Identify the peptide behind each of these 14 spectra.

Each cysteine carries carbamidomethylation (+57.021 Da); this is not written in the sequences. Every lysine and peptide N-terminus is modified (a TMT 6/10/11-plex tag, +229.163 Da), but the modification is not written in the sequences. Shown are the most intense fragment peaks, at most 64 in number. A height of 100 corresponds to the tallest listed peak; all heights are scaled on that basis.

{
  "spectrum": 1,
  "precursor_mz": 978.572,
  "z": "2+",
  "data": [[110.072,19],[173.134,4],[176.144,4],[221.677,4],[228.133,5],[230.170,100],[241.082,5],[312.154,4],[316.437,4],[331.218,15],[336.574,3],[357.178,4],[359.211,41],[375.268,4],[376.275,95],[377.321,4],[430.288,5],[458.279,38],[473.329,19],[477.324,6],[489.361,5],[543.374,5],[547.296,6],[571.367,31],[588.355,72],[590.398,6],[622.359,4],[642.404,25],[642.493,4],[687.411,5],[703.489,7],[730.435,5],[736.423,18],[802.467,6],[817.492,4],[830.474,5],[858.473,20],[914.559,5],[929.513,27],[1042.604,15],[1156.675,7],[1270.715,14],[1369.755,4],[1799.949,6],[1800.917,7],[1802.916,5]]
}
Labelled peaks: 376.275 [y1], 588.355 [y3], 687.411 [y4], 914.559 [y6], 359.211 [b1], 458.279 [b2], 571.367 [b3], 642.404 [b4], 858.473 [b6], 929.513 [b7], 1042.604 [b8], 331.218 [a1], 430.288 [a2], 543.374 [a3], 228.133 [internal LN], 312.154 [internal VPD], 230.170 [tag ion]
Putative peptide: EVLASEAILNVPDK, almost certain, 99%
Modifications: only the fixed ones; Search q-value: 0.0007

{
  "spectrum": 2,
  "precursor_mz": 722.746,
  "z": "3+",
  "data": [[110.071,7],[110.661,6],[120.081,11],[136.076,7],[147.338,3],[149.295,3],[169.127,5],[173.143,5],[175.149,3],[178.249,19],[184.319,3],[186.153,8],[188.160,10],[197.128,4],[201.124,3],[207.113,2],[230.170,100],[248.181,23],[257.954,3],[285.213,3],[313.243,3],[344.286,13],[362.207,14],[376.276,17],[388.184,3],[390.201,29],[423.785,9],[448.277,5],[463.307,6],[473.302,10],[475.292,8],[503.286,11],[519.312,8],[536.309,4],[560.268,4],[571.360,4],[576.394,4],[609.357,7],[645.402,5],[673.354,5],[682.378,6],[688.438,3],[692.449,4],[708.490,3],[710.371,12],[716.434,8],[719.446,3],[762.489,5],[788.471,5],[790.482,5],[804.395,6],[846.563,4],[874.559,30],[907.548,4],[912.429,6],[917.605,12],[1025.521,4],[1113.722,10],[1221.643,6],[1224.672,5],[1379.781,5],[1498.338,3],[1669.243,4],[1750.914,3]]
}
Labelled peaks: 376.276 [y1], 536.309 [y2], 710.371 [y4], 912.429 [y6], 1025.521 [y7], 390.201 [b1], 503.286 [b2], 571.360 [b6 2+], 362.207 [a1], 475.292 [a2], 230.170 [tag ion]
Putative peptide: CLKAPILSDSSCK, almost certain, 99%
Modifications: only the fixed ones; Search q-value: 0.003

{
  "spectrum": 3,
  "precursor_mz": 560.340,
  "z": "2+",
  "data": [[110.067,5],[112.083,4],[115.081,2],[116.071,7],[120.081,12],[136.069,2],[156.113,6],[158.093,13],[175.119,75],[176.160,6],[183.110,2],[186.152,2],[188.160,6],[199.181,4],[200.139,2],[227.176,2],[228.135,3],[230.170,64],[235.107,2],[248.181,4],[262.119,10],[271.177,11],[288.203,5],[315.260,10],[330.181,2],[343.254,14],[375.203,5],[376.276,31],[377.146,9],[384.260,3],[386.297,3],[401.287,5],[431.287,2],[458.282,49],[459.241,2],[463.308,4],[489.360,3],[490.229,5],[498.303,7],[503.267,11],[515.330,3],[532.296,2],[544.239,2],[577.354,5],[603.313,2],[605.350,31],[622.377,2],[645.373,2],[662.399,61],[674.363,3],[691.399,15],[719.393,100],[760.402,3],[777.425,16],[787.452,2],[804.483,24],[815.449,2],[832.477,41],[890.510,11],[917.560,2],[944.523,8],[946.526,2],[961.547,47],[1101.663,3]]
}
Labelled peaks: 175.119 [y1], 288.203 [y2], 401.287 [y3], 515.330 [y4], 662.399 [y5], 777.425 [y6], 343.254 [b1], 458.282 [b2], 605.350 [b3], 719.393 [b4], 832.477 [b5], 158.093 [y1-NH3], 271.177 [y2-NH3], 384.260 [y3-NH3], 498.303 [y4-NH3], 645.373 [y5-NH3], 760.402 [y6-NH3], 815.449 [b5-NH3], 315.260 [a1], 577.354 [a3], 691.399 [a4], 804.483 [a5], 199.181 [internal LI-CO], 200.139 [internal NL-CO], 227.176 [internal LI], 228.135 [internal NL], 262.119 [internal FN], 375.203 [internal FNL], 377.146 [internal DFN], 490.229 [internal DFNL], 120.081 [immonium F], 230.170 [tag ion]
Putative peptide: LDFNLIR, almost certain, 99%
Modifications: only the fixed ones; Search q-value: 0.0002

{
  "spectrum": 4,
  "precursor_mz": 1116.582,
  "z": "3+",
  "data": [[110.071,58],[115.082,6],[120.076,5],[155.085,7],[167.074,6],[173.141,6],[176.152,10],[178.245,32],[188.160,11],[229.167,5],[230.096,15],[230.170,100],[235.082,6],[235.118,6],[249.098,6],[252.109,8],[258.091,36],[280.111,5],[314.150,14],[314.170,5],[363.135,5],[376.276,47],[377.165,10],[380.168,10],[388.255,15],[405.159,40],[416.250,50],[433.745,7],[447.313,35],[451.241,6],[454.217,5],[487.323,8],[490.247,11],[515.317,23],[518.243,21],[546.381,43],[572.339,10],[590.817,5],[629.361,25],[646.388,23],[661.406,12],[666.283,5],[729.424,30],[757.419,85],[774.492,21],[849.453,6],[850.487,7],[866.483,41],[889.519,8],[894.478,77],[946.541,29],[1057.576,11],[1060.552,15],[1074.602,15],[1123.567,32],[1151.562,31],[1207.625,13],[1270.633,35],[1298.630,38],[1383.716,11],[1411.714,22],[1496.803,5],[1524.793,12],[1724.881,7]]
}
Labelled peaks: 376.276 [y1], 447.313 [y2], 546.381 [y3], 661.406 [y4], 774.492 [y5], 889.519 [y6], 946.541 [y7], 1074.602 [y8], 416.250 [b1], 515.317 [b2], 572.339 [b3], 629.361 [b4], 757.419 [b5], 894.478 [b6], 1151.562 [b8], 1298.630 [b9], 1411.714 [b10], 1524.793 [b11], 1724.881 [b13], 1057.576 [y8-NH3], 388.255 [a1], 487.323 [a2], 729.424 [a5], 866.483 [a6], 1123.567 [a8], 1270.633 [a9], 1383.716 [a10], 1496.803 [a11], 230.096 [internal PC-CO], 235.118 [internal HP], 252.109 [internal NH], 258.091 [internal PC], 314.170 [internal IAE], 380.168 [internal QNH], 405.159 [internal PCF], 518.243 [internal PCFI], 110.071 [immonium H], 230.170 [tag ion]
Putative peptide: WVGGQHPCFIIAEIGQNHQGDLDVAK, almost certain, 99%
Modifications: only the fixed ones; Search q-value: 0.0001

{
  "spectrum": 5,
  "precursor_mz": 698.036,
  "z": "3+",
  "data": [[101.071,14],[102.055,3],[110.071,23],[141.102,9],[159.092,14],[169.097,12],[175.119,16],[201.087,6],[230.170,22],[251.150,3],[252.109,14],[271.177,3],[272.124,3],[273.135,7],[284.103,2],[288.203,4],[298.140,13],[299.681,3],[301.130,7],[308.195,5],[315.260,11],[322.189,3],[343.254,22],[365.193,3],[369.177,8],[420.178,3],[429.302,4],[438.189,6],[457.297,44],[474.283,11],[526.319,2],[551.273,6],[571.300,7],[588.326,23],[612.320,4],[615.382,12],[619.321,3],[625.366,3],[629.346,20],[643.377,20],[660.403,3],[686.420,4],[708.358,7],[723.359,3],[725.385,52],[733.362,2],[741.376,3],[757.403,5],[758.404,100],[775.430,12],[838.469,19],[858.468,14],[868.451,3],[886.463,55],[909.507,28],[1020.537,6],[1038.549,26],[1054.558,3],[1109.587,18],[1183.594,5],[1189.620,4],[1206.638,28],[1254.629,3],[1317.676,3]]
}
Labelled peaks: 175.119 [y1], 288.203 [y2], 474.283 [y3], 588.326 [y4], 725.385 [y5], 838.469 [y6], 909.507 [y7], 1038.549 [y8], 1109.587 [y9], 1206.638 [y10], 343.254 [b1], 457.297 [b2], 643.377 [b3], 758.404 [b4], 886.463 [b5], 1054.558 [b7], 1183.594 [b8], 1254.629 [b9], 271.177 [y2-NH3], 571.300 [y4-NH3], 708.358 [y5-NH3], 1020.537 [y8-H2O], 1189.620 [y10-NH3], 1317.676 [y11-NH3], 625.366 [b3-H2O], 741.376 [b4-NH3], 868.451 [b5-H2O], 315.260 [a1], 429.302 [a2], 615.382 [a3], 858.468 [a5], 141.102 [internal PA-CO], 169.097 [internal PA], 201.087 [internal AE], 251.150 [internal IH], 252.109 [internal HN], 272.124 [internal AEA], 273.135 [internal NW-CO], 298.140 [internal PAE], 301.130 [internal NW], 322.189 [internal AIH], 365.193 [internal IHN], 369.177 [internal PAEA], 438.189 [internal HNW], 551.273 [internal IHNW], 619.321 [internal PAEAIH], 101.071 [immonium Q], 102.055 [immonium E], 110.071 [immonium H], 159.092 [immonium W], 230.170 [tag ion]
Putative peptide: INWDQPAEAIHNWIR, almost certain, 99%
Modifications: only the fixed ones; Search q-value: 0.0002

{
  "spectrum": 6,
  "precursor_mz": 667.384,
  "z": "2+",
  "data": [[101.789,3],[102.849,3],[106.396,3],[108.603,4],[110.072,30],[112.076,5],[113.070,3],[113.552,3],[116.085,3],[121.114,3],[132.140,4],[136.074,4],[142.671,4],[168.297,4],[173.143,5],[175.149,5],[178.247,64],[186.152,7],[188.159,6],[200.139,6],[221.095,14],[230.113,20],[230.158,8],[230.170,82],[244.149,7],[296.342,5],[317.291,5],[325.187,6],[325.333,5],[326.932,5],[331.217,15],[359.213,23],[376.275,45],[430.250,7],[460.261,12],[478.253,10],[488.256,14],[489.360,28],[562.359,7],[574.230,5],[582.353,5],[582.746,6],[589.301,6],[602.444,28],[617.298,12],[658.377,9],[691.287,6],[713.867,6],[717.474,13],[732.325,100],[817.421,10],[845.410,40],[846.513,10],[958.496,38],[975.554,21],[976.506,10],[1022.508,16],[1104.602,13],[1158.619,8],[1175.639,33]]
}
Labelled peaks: 376.275 [y1], 489.360 [y2], 602.444 [y3], 717.474 [y4], 846.513 [y5], 975.554 [y6], 359.213 [b1], 488.256 [b2], 617.298 [b3], 732.325 [b4], 845.410 [b5], 958.496 [b6], 331.217 [a1], 460.261 [a2], 589.301 [a3], 658.377 [p-H2O 2+], 230.170 [tag ion]
Putative peptide: EEEDILK, almost certain, 99%
Modifications: only the fixed ones; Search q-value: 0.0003

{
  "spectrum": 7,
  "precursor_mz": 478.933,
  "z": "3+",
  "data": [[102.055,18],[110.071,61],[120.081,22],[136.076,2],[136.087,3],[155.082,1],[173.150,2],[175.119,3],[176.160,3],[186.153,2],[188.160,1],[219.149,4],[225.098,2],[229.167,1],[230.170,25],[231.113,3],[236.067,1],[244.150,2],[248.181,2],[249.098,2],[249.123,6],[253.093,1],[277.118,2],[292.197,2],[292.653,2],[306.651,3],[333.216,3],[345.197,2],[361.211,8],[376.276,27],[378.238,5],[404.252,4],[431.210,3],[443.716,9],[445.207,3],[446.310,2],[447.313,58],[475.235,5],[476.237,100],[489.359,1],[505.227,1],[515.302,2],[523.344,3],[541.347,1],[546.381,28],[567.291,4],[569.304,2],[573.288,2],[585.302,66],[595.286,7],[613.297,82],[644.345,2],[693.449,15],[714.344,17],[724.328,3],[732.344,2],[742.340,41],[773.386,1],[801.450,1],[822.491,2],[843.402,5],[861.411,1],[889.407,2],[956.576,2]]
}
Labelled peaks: 376.276 [y1], 447.313 [y2], 546.381 [y3], 693.449 [y4], 822.491 [y5], 361.211 [b1], 476.237 [b2], 613.297 [b3], 742.340 [b4], 889.407 [b5], 445.207 [b5 2+], 595.286 [b3-H2O], 724.328 [b4-H2O], 333.216 [a1], 585.302 [a3], 714.344 [a4], 861.411 [a5], 225.098 [internal DH-CO], 249.123 [internal EF-CO], 253.093 [internal DH], 277.118 [internal EF], 102.055 [immonium E], 110.071 [immonium H], 120.081 [immonium F], 230.170 [tag ion]
Putative peptide: MDHEFVAK, almost certain, 99%
Modifications: only the fixed ones; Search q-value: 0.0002

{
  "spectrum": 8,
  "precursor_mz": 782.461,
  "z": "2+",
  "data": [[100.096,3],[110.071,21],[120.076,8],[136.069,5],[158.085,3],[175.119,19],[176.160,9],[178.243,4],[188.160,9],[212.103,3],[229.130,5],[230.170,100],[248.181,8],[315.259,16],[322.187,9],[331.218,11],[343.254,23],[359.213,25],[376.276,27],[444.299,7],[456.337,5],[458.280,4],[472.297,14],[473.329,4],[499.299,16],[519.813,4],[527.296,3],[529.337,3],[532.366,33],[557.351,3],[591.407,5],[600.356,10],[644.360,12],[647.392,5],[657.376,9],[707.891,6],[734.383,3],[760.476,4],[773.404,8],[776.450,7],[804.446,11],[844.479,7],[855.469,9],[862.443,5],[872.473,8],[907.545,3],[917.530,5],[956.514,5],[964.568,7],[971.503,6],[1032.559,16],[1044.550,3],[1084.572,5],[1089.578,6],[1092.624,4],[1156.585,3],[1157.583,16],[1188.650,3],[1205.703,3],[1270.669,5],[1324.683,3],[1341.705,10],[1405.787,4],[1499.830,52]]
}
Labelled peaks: 376.276 [y1], 532.366 [y3], 647.392 [y4], 760.476 [y5], 907.545 [y6], 964.568 [y7], 1092.624 [y8], 1205.703 [y9], 359.213 [b1], 472.297 [b2], 600.356 [b3], 657.376 [b4], 804.446 [b5], 917.530 [b6], 1032.559 [b7], 1089.578 [b8], 1188.650 [b9], 331.218 [a1], 444.299 [a2], 776.450 [a5], 230.170 [tag ion]
Putative peptide: ELQGFLDGVK, almost certain, 99%
Modifications: only the fixed ones; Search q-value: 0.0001

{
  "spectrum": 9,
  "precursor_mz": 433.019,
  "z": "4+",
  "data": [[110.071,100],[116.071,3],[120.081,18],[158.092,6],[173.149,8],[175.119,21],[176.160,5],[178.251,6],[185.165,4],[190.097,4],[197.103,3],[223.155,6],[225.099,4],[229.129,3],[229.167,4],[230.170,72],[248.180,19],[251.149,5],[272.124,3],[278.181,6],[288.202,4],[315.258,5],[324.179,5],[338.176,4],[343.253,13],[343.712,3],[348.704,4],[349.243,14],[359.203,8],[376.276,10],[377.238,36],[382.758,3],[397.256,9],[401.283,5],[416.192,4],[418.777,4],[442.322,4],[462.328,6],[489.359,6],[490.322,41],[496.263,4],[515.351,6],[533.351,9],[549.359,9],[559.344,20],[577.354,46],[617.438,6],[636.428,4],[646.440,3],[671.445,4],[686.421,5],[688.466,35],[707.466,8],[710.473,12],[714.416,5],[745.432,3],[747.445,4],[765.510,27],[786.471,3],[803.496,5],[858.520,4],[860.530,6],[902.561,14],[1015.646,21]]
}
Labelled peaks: 175.119 [y1], 688.466 [y4], 803.496 [y5], 902.561 [y6], 1015.646 [y7], 377.238 [b1], 490.322 [b2], 577.354 [b3], 714.416 [b4], 158.092 [y1-NH3], 515.351 [y2-NH3], 671.445 [y4-NH3], 786.471 [y5-NH3], 559.344 [b3-H2O], 348.704 [b4-H2O 2+], 349.243 [a1], 462.328 [a2], 549.359 [a3], 686.421 [a4], 197.103 [internal SH-CO], 223.155 [internal HL-CO], 225.099 [internal SH], 251.149 [internal HL], 272.124 [internal VDG], 110.071 [immonium H], 120.081 [immonium F], 230.170 [tag ion]
Putative peptide: FLSHLVDGVKR, almost certain, 99%
Modifications: only the fixed ones; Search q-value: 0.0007

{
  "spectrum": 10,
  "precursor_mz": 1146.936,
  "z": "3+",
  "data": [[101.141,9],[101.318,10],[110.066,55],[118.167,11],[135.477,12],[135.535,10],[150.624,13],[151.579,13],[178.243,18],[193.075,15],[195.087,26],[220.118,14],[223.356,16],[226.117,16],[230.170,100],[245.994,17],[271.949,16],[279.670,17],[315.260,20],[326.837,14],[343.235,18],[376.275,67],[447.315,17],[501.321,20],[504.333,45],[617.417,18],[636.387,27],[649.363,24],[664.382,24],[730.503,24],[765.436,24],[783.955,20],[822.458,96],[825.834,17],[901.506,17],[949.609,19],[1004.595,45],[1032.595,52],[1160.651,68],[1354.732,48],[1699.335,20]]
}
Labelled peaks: 376.275 [y1], 447.315 [y2], 504.333 [y3], 617.417 [y4], 730.503 [y5], 501.321 [b3], 664.382 [b4], 765.436 [b5], 822.458 [b6], 1032.595 [b8], 1160.651 [b9], 649.363 [b10 2+], 1354.732 [b11], 783.955 [b13 2+], 901.506 [b7-H2O], 315.260 [a1], 1004.595 [a8], 195.087 [internal HG], 230.170 [tag ion]
Putative peptide: IGTYTGPLQHGIVYSGGSSDTICDLLGAK, almost certain, 99%
Modifications: only the fixed ones; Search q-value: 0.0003

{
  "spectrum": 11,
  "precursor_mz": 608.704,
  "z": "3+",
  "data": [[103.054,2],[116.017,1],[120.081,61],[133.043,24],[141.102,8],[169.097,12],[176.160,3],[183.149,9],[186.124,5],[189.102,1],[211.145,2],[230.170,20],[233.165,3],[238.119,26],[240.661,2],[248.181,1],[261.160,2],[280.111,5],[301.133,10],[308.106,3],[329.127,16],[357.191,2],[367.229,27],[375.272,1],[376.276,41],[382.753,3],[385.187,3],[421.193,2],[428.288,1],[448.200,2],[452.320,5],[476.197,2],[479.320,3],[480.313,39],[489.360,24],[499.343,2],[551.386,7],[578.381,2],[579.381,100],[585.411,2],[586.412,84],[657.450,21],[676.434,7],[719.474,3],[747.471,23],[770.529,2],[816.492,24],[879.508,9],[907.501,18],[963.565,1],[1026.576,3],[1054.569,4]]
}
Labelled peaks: 376.276 [y1], 489.360 [y2], 586.412 [y3], 657.450 [y4], 770.529 [y5], 367.229 [b1], 480.313 [b2], 240.661 [b2 2+], 579.381 [b3], 676.434 [b4], 747.471 [b5], 907.501 [b6], 1054.569 [b7], 452.320 [a2], 551.386 [a3], 719.474 [a5], 879.508 [a6], 1026.576 [a7], 141.102 [internal PA-CO], 169.097 [internal PA], 183.149 [internal PL-CO], 211.145 [internal PL], 233.165 [internal FL-CO], 261.160 [internal FL], 280.111 [internal CF-CO], 308.106 [internal CF], 329.127 [internal PAC], 421.193 [internal CFL], 476.197 [internal PACF], 120.081 [immonium F], 133.043 [immonium C(cam)], 230.170 [tag ion]
Putative peptide: HIVPACFLAPLK, almost certain, 99%
Modifications: only the fixed ones; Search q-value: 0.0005

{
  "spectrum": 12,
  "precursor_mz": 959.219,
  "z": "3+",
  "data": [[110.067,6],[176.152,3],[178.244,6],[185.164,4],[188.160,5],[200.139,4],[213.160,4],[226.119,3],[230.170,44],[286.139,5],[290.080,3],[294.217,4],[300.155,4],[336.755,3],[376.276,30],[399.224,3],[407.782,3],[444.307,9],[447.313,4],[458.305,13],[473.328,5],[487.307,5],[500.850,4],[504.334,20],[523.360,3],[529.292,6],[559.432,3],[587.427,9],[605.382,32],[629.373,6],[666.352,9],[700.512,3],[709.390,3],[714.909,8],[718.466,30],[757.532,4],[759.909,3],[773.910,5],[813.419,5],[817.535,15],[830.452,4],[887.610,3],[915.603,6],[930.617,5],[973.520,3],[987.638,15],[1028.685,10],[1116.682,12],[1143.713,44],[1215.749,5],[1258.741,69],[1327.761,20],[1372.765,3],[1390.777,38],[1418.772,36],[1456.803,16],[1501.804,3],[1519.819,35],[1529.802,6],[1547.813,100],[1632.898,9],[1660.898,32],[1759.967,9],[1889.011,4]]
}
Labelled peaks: 376.276 [y1], 504.334 [y2], 605.382 [y3], 718.466 [y4], 817.535 [y5], 930.617 [y6], 987.638 [y7], 1116.682 [y8], 1215.749 [y9], 587.427 [b1], 294.217 [b1 2+], 700.512 [b2], 757.532 [b3], 407.782 [b4 2+], 915.603 [b5], 458.305 [b5 2+], 1028.685 [b6], 1143.713 [b7], 1258.741 [b8], 1418.772 [b9], 1547.813 [b10], 1660.898 [b11], 1759.967 [b12], 1889.011 [b13], 973.520 [b14 2+], 487.307 [y2-NH3], 1529.802 [b10-H2O], 559.432 [a1], 887.610 [a5], 1390.777 [a9], 1519.819 [a10], 1632.898 [a11], 185.164 [internal LV-CO], 213.160 [internal LV], 286.139 [internal VEG], 290.080 [internal CE], 300.155 [internal EGL], 399.224 [internal LVEG], 230.170 [tag ion]
Putative peptide: KLGGTIDDCELVEGLVLTQK, almost certain, 99%
Modifications: only the fixed ones; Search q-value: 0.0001

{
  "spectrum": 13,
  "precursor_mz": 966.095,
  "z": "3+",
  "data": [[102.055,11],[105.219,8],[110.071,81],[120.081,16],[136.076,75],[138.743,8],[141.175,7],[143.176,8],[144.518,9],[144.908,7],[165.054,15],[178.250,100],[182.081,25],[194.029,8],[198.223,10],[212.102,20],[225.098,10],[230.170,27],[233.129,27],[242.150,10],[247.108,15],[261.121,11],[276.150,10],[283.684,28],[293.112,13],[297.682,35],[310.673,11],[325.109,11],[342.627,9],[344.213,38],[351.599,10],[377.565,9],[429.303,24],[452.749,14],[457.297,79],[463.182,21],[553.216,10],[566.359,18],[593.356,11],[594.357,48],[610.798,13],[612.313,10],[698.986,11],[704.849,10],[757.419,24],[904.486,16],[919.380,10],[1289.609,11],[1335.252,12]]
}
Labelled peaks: 182.081 [y1], 344.213 [b1], 457.297 [b2], 594.357 [b3], 297.682 [b3 2+], 757.419 [b4], 904.486 [b5], 452.749 [b5 2+], 610.798 [b8 2+], 293.112 [y2-H2O], 1289.609 [b9-H2O], 429.303 [a2], 566.359 [a3], 212.102 [internal PN], 225.098 [internal SH], 233.129 [internal YP-CO], 261.121 [internal YP], 463.182 [internal PYSD], 102.055 [immonium E], 110.071 [immonium H], 120.081 [immonium F], 136.076 [immonium Y], 230.170 [tag ion]
Putative peptide: NLHYFNSDSFASHPNYPYSDEY, highly likely, 90%
Modifications: only the fixed ones; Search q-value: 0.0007

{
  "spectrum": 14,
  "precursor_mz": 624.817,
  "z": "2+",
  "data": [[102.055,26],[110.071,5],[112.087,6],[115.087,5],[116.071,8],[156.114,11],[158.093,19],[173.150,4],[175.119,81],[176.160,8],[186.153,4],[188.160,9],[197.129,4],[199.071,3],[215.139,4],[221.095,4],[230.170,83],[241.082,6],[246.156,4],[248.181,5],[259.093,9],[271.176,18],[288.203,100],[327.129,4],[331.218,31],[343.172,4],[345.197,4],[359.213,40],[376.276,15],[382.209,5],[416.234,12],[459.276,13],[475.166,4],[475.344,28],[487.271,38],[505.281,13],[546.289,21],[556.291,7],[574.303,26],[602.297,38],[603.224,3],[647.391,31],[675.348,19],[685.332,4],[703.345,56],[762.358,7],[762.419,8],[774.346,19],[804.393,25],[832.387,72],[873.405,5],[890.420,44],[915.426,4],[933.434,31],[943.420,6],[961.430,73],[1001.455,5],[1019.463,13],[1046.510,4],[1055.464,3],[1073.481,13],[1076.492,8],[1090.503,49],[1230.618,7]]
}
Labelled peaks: 175.119 [y1], 288.203 [y2], 546.289 [y4], 762.358 [y6], 890.420 [y8], 359.213 [b1], 416.234 [b2], 487.271 [b3], 574.303 [b4], 703.345 [b5], 832.387 [b6], 961.430 [b7], 158.093 [y1-NH3], 271.176 [y2-NH3], 556.291 [b4-H2O], 685.332 [b5-H2O], 943.420 [b7-H2O], 331.218 [a1], 459.276 [a3], 675.348 [a5], 804.393 [a6], 933.434 [a7], 241.082 [internal EE-H2O], 259.093 [internal EE], 475.166 [internal SEEE], 102.055 [immonium E], 112.087 [immonium R-NH3], 230.170 [tag ion]
Putative peptide: EGASEEEIR, almost certain, 99%
Modifications: only the fixed ones; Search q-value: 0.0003

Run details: The analysed material came from Homo sapiens. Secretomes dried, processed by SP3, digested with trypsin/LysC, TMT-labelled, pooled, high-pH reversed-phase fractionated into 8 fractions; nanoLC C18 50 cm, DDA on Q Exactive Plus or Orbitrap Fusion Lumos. Enzyme: trypsin.